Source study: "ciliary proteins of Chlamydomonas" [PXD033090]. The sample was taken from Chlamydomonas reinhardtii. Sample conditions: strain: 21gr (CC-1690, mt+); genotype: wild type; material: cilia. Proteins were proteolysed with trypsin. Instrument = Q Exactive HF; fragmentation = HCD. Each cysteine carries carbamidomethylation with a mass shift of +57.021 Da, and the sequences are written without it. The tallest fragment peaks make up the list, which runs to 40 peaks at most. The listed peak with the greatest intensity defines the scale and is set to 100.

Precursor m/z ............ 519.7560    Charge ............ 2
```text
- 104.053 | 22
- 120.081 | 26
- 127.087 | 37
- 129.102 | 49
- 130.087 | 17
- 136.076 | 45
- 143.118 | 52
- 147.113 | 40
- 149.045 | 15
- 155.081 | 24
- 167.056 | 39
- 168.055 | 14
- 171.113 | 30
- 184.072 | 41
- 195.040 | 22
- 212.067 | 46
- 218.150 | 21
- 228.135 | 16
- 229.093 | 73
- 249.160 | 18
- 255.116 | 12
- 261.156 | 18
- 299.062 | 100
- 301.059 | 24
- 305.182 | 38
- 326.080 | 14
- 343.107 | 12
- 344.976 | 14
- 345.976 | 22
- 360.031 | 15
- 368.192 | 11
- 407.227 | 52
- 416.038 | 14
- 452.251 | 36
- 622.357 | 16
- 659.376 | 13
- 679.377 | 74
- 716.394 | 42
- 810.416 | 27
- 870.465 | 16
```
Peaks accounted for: 679.38 is y7+, 229.09 is b2+, 129.10 is y1-H2O+, 212.07 is b2-NH3+, 147.11 is y1+, 305.18 is y3+, 452.25 is y4+, 810.42 is y8+, 120.08 is imm F, 104.05 is imm M, 218.15 is y2+, 130.09 is y1-NH3+, 228.14 is internal GGI, 622.36 is y6+, 343.11 is b3-NH3+
Suggested sequence: NNMGGIFSAK
How sure: very strong, 99%
Modified residues: none
Formula: C44H71N13O14S
Precursor error: +1.0 ppm
Bond coverage: 7 of 9
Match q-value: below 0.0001
From protein: Outer dynein arm protein 1 (ODA1, A8JF70)
Organism: Chlamydomonas reinhardtii
Observed mass: 1037.497 Da